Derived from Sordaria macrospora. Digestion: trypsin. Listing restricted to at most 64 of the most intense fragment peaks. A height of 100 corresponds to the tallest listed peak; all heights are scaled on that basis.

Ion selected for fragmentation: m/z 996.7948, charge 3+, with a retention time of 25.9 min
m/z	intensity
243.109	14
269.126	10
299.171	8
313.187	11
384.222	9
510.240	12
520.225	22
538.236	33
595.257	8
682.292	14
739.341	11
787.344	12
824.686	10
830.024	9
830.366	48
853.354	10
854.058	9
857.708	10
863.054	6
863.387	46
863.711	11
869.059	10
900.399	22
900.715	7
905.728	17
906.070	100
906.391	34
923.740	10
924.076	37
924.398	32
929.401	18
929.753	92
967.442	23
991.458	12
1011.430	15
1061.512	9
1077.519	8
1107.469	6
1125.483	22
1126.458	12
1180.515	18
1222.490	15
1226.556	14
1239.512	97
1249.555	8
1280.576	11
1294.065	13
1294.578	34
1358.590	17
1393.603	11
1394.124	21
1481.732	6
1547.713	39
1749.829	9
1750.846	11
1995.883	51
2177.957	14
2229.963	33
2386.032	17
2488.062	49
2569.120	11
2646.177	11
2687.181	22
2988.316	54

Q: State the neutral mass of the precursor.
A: Multiplying (m/z − 1.00728) by 3 gives a neutral mass of 2987.363 Da.

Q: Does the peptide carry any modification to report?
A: Negative.

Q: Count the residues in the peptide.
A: The peptide has 30 residues.

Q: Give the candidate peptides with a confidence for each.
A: {"GGQASHGSGNASNNPGNFANRPHEEVQAIA": 0.99}

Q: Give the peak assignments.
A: 243.109 [b3] | 269.126 [internal NPG] | 299.171 [internal VQA] | 313.187 [internal QAI] | 384.222 [y4-H2O] | 510.240 [a6] | 520.225 [b6-H2O] | 538.236 [b6] | 595.257 [b7] | 682.292 [b8] | 853.354 [b10] | 863.387 [b19++] | 906.391 [b11-H2O] | 924.398 [b11] | 1011.430 [b12] | 1107.469 [b13-H2O] | 1125.483 [b13] | 1222.490 [b14-NH3] | 1239.512 [b14] | 1294.065 [b26++] | 1294.578 [y25++] | 1393.603 [b16] | 1481.732 [y13] | 1995.883 [b21] | 2229.963 [b23] | 2488.062 [b25] | 2569.120 [b26-H2O]

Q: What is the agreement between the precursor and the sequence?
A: Calculated m/z 996.7946 implies an error of +0.2 ppm.

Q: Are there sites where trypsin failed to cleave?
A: The peptide contains none.

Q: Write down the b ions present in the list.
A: b3, b6, b7, b8, b10, b11, b12, b13, b14, b16, b19, b21, b23, b25 and b26.

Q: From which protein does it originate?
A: Conidiation-specific protein 10 (SMACR_03018, A0A8S8ZJL9), residues 27 to 56.